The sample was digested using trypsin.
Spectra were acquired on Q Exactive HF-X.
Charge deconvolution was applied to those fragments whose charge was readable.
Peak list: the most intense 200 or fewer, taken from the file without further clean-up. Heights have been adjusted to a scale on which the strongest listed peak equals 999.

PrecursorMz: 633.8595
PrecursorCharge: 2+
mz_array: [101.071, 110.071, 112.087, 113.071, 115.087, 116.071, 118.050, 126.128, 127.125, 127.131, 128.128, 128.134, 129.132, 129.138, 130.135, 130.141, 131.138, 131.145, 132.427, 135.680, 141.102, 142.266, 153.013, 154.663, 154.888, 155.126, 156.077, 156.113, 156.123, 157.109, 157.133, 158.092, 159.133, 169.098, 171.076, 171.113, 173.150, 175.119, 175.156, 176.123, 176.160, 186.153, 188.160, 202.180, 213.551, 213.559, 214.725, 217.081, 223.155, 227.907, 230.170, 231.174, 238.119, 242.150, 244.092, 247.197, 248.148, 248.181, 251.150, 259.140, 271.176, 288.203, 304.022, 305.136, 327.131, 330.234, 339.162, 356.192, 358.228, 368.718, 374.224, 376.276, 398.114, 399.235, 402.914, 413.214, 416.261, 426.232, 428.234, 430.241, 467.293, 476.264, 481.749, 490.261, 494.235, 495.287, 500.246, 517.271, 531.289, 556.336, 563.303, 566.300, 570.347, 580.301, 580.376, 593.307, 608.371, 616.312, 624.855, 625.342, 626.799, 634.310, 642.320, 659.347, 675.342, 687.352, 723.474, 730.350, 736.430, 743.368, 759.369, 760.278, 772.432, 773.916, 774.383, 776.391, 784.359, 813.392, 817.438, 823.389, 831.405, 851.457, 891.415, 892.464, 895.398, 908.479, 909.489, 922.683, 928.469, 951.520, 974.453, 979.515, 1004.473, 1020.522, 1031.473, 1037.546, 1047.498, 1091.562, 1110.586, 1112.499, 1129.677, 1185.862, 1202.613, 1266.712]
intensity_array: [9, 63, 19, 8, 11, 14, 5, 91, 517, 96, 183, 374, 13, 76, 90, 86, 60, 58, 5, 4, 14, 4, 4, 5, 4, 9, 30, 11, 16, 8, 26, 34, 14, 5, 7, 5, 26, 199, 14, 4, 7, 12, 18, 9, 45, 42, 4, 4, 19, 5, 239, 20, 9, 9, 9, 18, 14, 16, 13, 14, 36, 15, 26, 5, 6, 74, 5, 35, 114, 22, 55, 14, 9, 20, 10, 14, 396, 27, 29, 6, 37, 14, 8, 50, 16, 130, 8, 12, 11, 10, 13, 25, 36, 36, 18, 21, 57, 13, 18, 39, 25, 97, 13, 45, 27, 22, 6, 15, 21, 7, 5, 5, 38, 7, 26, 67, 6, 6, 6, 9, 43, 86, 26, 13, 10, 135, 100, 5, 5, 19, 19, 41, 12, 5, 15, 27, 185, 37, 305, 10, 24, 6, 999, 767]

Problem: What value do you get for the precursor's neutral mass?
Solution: Evaluating 2 × (m/z − 1.00728) gives 1265.704 Da.

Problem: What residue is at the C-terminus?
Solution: R (arginine).

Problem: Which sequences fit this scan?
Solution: [TMT6plex]-QHIQDGALR - 99%

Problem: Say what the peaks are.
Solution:
175.119 → y1
288.203 → y2
416.261 → y4
531.289 → y5
659.347 → y6
772.432 → y7
358.228 → b1
495.287 → b2
608.371 → b3
736.430 → b4
368.718 → b4++
851.457 → b5
426.232 → b5++
908.479 → b6
979.515 → b7
490.261 → b7++
157.109 → y1-H2O
158.092 → y1-NH3
271.176 → y2-NH3
399.235 → y4-NH3
642.320 → y6-NH3
892.464 → y8-NH3
481.749 → b7-NH3++
330.234 → a1
467.293 → a2
580.376 → a3
951.520 → a7
624.855 → parent-H2O++
625.342 → parent-NH3++
1266.712 → parent
242.150 → int. GAL
244.092 → int. DGA
494.235 → int. HIQD
101.071 → imm(Q)
110.071 → imm(H)
112.087 → imm(R-NH3)
230.170 → intact tag
126.128 → tag reporter
127.125 → tag reporter
127.131 → tag reporter
128.128 → tag reporter
128.134 → tag reporter
129.132 → tag reporter
129.138 → tag reporter
130.135 → tag reporter
130.141 → tag reporter
131.138 → tag reporter
131.145 → tag reporter
176.123 → y1 M+1
231.174 → intact tag M+1
909.489 → b6 M+1

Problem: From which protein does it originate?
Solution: Mannosyl-oligosaccharide glucosidase (MOGS, Q13724), residues 159 to 167.

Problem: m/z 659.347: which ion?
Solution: The signal at m/z 659.347 is annotated y6: the last 6 residues (QDGALR), charge 1+.

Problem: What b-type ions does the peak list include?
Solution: b1, b2, b3, b4, b5, b6 and b7.